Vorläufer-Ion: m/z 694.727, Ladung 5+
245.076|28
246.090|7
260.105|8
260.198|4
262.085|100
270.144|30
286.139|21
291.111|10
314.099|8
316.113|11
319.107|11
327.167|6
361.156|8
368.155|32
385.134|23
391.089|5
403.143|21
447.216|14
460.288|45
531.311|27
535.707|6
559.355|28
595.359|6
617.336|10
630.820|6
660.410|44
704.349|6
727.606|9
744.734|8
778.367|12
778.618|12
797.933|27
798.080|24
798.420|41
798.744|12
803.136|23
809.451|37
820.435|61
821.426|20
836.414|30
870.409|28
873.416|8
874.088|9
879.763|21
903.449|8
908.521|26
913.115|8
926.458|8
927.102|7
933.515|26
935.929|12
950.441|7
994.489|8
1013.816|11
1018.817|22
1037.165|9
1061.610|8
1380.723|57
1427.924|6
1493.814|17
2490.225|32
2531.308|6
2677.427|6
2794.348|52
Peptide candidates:
1) TC(+57.02)VADESAENC(+57.02)DK(+58.01)SLHTLFGDKLC(+57.02)TVATLR [0.30]
2) something unlisted [0.70]
Fragment annotation: 245.076 int DE; 260.105 int C(+57.02)V; 262.085 b2+; 286.139 int VAD; 316.113 int ADE; 361.156 b3+; 403.143 int ADES; 460.288 y4+; 531.311 y9++; 559.355 y5+; 617.336 y11++; 660.410 y6+; 797.933 y14++; 820.435 y7+; 836.414 y21+++; 933.515 y8+; 1037.165 y27+++; 1061.610 y9+; 1380.723 y12+; 1493.814 y13+; 2490.225 y21-NH3+; 2794.348 y24+

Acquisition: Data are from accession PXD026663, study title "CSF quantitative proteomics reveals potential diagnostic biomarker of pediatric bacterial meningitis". The biological source of the sample is Homo sapiens. Sample details: material: cerebrospinal fluid. Cleaved with trypsin. The measurements were made on Q Exactive. Fragment peaks have been charge-reduced to 1+ wherever their charge could be determined.